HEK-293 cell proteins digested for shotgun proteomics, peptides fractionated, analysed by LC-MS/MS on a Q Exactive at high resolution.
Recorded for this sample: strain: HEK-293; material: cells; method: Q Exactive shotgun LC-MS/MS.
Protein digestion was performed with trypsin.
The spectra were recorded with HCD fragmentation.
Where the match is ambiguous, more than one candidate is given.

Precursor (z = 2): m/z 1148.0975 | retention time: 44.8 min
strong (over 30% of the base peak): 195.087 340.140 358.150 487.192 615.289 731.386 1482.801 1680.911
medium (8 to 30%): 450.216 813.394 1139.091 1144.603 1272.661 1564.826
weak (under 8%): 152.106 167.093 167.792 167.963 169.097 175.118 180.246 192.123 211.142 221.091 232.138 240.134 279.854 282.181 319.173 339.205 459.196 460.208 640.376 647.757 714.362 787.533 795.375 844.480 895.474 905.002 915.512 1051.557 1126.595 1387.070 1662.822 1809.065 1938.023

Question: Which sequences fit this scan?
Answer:
1. HGYEKPTPIQTQAIPAIMSGR, firm

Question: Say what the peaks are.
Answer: a2 = 167.093, internal PA = 169.097, y1 = 175.118, b2 = 195.087, internal PI = 211.142, internal GY = 221.091, y2 = 232.138, internal AIP = 282.181, y3 = 319.173, internal PIQ = 339.205, b3-H2O = 340.140, b3 = 358.150, y4 = 450.216, a4 = 459.196, b4 = 487.192, b5 = 615.289, y7-NH3 = 714.362, y7 = 731.386, b7-H2O = 795.375, b7 = 813.394, y8 = 844.480, y17++ = 905.002, y9 = 915.512, y11-H2O = 1126.595, precursor-H2O++ = 1139.091, y11 = 1144.603, y12 = 1272.661, y14 = 1482.801, b14 = 1564.826, y16 = 1680.911, y18 = 1938.023

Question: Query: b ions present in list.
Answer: b2, b3, b4, b5, b7 and b14.